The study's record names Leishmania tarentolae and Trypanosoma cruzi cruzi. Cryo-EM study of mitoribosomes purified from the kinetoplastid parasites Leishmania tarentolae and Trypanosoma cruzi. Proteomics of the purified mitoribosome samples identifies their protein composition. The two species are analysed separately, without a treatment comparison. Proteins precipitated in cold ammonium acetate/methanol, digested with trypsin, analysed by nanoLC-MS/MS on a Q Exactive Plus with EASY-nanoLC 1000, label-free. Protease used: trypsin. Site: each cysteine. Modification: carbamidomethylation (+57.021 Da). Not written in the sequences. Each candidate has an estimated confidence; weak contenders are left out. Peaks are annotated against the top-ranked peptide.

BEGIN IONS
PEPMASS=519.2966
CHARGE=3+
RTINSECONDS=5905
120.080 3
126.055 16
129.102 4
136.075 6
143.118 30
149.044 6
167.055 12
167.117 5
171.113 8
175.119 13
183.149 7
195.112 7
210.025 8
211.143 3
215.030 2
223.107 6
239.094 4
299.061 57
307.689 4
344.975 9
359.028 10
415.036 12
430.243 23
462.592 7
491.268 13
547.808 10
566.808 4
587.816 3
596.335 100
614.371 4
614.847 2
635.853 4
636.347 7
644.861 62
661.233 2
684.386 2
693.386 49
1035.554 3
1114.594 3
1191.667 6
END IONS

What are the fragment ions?
175.12 y1 +R; 614.37 y5; 307.69 y5 2+; 491.27 y8 2+ +FGY; 547.81 y9 2+ +L; 1191.67 y10 +P; 596.34 y10 2+; 644.86 y11 2+ +P; 430.24 y11 3+; 693.39 y12 2+ +P; 462.59 y12 3+; 171.11 b2 +AV; 587.82 y10-NH3 2+; 635.85 y11-H2O 2+; 636.35 y11-NH3 2+; 684.39 y12-H2O 2+; 143.12 a2; 167.12 int(PP-CO); 183.15 int(PL-CO); 195.11 int(PP); 211.14 int(PL); 120.08 Imm-F; 136.08 Imm-Y

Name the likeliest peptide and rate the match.
AVPPPLFGYPVSRR
Reliability: very high